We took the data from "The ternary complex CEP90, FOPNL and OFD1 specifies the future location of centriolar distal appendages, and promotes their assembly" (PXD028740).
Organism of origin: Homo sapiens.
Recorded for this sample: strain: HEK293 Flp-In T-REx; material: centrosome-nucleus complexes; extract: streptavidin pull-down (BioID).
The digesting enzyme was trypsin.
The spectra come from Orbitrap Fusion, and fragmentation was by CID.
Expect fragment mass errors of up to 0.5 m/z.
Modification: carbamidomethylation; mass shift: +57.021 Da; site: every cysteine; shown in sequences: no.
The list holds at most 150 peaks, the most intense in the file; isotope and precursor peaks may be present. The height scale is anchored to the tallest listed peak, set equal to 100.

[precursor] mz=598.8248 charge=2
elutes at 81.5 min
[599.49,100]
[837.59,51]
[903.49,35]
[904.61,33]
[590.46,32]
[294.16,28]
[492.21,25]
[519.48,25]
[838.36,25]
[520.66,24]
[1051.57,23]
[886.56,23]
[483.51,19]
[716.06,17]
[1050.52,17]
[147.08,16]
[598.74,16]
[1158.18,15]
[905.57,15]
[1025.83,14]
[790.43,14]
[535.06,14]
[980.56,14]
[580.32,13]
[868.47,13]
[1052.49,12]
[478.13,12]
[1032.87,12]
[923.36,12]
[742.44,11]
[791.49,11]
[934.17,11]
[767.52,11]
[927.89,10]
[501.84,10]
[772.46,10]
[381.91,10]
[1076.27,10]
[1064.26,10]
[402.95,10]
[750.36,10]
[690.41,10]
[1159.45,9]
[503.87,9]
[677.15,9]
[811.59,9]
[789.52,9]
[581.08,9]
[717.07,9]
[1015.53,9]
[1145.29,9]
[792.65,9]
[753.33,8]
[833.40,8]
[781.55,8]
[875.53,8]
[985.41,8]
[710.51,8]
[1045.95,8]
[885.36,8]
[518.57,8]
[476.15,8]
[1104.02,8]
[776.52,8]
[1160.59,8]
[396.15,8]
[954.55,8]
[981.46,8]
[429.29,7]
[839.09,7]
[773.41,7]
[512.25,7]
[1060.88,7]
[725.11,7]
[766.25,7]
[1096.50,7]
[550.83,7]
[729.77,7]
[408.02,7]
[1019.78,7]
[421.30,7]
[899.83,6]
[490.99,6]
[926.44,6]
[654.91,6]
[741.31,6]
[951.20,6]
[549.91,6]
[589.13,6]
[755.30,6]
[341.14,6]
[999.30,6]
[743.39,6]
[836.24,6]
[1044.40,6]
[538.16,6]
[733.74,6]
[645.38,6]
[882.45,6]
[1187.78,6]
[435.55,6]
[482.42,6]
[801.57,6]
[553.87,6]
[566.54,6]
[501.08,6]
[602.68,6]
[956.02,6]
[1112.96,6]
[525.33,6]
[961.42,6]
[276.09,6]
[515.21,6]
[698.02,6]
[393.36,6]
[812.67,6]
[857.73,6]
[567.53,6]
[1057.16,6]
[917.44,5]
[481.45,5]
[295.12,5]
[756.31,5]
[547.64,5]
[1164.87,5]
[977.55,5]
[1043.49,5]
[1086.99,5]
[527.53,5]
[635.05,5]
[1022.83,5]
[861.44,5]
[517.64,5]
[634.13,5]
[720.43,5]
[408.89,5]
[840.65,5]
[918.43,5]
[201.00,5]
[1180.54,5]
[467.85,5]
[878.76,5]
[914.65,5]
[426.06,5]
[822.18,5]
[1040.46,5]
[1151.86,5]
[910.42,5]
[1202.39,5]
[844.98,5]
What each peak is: 903.49 [b9]; 294.16 [y2]; 1050.52 [b10]; 147.08 [y1]; 905.57 [y8]; 790.43 [b8]; 772.46 [b8-H2O]
Likeliest peptide: GPHLANSILFQ
Confidence in the match: 98%
Alternative assignments: n/a
Matched intensity: 9%; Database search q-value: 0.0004; Cleavage: one end was not made by the enzyme; Order taken from the database: G1-H3, L4-I8